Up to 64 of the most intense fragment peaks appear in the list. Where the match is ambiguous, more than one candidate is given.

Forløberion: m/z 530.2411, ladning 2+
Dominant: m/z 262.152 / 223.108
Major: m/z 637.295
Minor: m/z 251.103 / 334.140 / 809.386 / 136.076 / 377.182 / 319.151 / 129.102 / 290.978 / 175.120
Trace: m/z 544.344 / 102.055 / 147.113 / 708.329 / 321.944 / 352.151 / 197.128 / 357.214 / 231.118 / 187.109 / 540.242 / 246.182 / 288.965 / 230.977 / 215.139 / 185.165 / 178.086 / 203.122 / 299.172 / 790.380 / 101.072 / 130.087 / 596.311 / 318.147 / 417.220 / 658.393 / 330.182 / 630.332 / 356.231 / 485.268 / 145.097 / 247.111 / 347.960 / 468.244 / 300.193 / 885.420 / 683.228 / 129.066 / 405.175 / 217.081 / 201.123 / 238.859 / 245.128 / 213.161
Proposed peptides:
1. SYTAPYN(deam)SR (prob. 0.99)
Modified residues: deamidation on N7
Elemental formula: C46H66N12O17
Bond coverage: 7 of 8
Protein match: DNA-directed RNA polymerase subunit beta' (rpoC, P37871)
Measured neutral mass: 1058.468 Da
Order taken from the database: S1-Y2
Explained peaks: immonium Y (136.076), y1 (175.120), a2 (223.108), y2-NH3 (245.128), b2 (251.103), y2 (262.152), y5(2+) (319.151), b3-H2O (334.140), b3 (352.151), y3 (377.182), b4-H2O (405.175), y4 (540.242), y5 (637.295), y6 (708.329), y7 (809.386)

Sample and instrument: Sample organism: Bacillus subtilis subsp. subtilis str. 168. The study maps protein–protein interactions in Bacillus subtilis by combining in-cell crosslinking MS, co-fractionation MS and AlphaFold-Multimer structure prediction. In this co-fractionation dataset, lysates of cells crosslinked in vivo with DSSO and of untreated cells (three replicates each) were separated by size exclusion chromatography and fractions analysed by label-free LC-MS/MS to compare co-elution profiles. The sample: strain: 168. Cleaved with trypsin. MS/MS acquired on Q Exactive.